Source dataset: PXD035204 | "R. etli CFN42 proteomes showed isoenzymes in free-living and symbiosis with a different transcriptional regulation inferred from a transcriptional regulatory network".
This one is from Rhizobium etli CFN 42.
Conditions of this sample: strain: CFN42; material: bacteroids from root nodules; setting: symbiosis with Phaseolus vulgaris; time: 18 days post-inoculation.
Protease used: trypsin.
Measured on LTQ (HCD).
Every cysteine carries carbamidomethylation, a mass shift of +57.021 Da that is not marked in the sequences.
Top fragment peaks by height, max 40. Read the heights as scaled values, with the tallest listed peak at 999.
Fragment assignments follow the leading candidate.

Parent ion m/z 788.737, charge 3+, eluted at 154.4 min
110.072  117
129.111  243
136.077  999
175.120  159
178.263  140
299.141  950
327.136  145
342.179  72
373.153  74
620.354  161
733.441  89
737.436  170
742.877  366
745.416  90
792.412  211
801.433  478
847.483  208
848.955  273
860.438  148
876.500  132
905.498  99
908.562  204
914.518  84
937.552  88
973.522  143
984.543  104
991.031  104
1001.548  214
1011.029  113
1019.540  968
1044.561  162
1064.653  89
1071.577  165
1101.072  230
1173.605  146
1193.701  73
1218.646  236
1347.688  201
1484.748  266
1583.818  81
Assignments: imm. H = 110.072; imm. Y = 136.077; y1 = 175.120; a2 = 299.141; b2 = 327.136; int GGNI = 342.179; y5 = 620.354; y6 = 733.441; y12^2 = 742.877; y13^2 = 792.412; y7 = 847.483; y14^2 = 848.955; y15^2 = 905.498; y8 = 984.543; y17^2 = 991.031; y18-17^2 = 1011.029; y18^2 = 1019.540; y9 = 1071.577; y19^2 = 1101.072; y10 = 1218.646; y11 = 1347.688; y12 = 1484.748; y13 = 1583.818
Match: YYGGNILVHEFSHNIFNALR
Chance of being right: 99%
Modifications: none | Formula: C110H158N30O29 | Calculated mass: 2363.1811 Da | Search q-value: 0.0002 | Protein match: Glycoside hydrolase (RHE_PD00312, Q8KLI5) | Position in protein: 188-207 | Taxon: Rhizobium etli | Measured neutral mass: 2363.189 Da